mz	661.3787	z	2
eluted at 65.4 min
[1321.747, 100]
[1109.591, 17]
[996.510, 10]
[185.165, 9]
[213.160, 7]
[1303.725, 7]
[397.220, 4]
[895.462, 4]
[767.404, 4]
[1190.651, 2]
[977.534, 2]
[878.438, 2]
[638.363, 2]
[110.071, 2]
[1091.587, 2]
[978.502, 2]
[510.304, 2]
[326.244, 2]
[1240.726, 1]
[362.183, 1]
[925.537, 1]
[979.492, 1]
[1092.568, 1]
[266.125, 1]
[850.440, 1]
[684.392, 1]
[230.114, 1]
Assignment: LVLTQEQLHQL (0.99)
Modified residues: none
Theoretical neutral mass: 1320.7402 Da
Bonds covered: 8 of 10
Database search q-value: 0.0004
Protein match: Dynactin subunit 1 (DCTN1, Q14203)
Residues: 1262-1272
Assigned peaks:
- y_3+, 397.22
- y_4+, 510.30
- y_5+, 638.36
- y_6+, 767.40
- y_7+, 895.46
- y_8+, 996.51
- y_9+, 1109.59
- b_2+, 213.16
- b_3+, 326.24
- b_6+, 684.39
- b_8+, 925.54
- b_10+, 1190.65
- y_7-NH3+, 878.44
- y_8-H2O+, 978.50
- y_8-NH3+, 979.49
- y_9-H2O+, 1091.59
- y_9-NH3+, 1092.57
- a_2+, 185.17
- p+, 1321.75
- imm H, 110.07

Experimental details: The specimen is from Homo sapiens. Sample details: run type: fraction series; strain: SK-N-MC expressing HLA-A*02:01; material: cells; health: Ewing sarcoma; treatment: untreated; extract: HLA class I peptides (bb7.2 immunoprecipitation); fraction: 2. Which protease was used? None; the peptides were measured undigested. The spectra were recorded on Orbitrap Fusion.